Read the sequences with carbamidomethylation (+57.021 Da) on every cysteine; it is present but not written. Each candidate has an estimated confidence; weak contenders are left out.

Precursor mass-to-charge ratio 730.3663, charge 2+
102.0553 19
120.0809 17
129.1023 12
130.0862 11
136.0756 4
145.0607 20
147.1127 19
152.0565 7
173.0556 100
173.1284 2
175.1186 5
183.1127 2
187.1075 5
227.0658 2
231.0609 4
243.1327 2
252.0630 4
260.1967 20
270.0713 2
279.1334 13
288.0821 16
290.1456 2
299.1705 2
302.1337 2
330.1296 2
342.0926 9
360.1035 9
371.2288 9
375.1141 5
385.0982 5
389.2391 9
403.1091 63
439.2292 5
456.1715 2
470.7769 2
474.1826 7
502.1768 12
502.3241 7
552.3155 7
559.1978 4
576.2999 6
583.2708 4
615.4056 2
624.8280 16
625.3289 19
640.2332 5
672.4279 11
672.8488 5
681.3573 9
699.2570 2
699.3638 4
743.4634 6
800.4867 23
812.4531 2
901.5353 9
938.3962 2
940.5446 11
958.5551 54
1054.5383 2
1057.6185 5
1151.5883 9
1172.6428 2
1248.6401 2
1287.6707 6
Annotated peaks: 147.1127 is y1 +K, 260.1967 is y2 +I, 389.2391 is y3 +E, 502.3241 is y4 +L, 615.4056 is y5 +L, 672.4279 is y6 +G, 743.4634 is y7 +A, 800.4867 is y8 +G, 901.5353 is y9 +T, 958.5551 is y10 +G, 1057.6185 is y11 +V, 1172.6428 is y12 +D, 1287.6707 is y13 +D, 173.0556 is b1 +[Carbamyl]-E, 288.0821 is b2 +D, 403.1091 is b3 +D, 502.1768 is b4 +V, 559.1978 is b5 +G, 129.1023 is y1-H2O, 130.0862 is y1-NH3, 371.2288 is y3-H2O, 940.5446 is y10-H2O, 470.7769 is y10-H2O^2+, 270.0713 is b2-H2O, 385.0982 is b3-H2O, 699.2570 is b7-H2O, 145.0607 is a1, 375.1141 is a3, 474.1826 is a4, 231.0609 is internal DD, 243.1327 is internal LE, 299.1705 is internal GAGL, 330.1296 is internal DDV, 102.0553 is imm E
Suggested sequence: [Carbamyl]-EDDVGTGAGLLEIK
Posterior probability: 0.99
Molecular formula: C61H102N16O25
Precursor error: -1.5 ppm
Bond coverage: 13 of 13
From protein: T-complex protein 1 subunit gamma (CCT3, P49368)
Residues: 340-353
Stretches of unproven order: none

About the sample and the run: The biological source of the sample is Homo sapiens. Sample conditions: method: Q Exactive. Digestion of the proteins employed trypsin. The peptide ions were fragmented by HCD.